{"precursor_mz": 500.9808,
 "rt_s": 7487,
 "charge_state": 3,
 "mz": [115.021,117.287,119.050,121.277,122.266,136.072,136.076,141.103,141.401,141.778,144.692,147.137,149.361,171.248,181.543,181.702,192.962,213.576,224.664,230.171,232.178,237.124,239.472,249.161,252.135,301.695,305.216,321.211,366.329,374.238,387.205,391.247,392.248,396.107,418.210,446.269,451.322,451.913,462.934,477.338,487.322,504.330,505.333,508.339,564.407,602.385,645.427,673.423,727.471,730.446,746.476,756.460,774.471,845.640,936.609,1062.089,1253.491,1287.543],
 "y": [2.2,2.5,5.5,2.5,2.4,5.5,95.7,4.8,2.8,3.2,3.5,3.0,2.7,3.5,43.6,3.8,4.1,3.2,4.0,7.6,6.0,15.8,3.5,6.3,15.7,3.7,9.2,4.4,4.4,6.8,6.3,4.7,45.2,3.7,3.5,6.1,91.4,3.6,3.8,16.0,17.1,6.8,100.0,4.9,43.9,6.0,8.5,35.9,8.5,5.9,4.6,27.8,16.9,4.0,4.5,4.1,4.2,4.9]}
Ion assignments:
* 451.322 = y(1)
* 564.407 = y(2)
* 727.471 = y(3)
* 392.248 = b(1)
* 505.333 = b(2)
* 602.385 = b(3)
* 673.423 = b(4)
* 774.471 = b(5)
* 487.322 = b(2)-H2O
* 756.460 = b(5)-H2O
* 477.338 = a(2)
* 645.427 = a(4)
* 746.476 = a(5)
* 136.076 = Y immonium
* 305.216 = intact tag
Candidate sequences:
1. [+304.2071]-SLPATYIK[+304.2071] (prob. 0.99)
Mods: a TMTpro tag on the N-terminus and a TMTpro tag on K8
Formula: C58[13C]14H119N11[15N]4O18
Backbone bonds with an ion: 7 of 7
Protein's organism: Mus musculus
Measured neutral mass: 1499.921 Da

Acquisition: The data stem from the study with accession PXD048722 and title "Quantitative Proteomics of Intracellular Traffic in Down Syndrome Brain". The material is from Mus musculus. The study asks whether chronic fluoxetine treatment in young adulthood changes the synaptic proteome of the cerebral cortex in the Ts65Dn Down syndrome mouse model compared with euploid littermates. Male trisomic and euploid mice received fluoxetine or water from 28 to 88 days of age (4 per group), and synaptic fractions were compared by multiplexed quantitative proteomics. The sample: strain: Ts65Dn x B6C3F1 offspring; material: cerebral cortex synaptic fraction; extract: Triton-insoluble synaptic fraction. The peptides result from digestion with trypsin. Acquired on Orbitrap Fusion.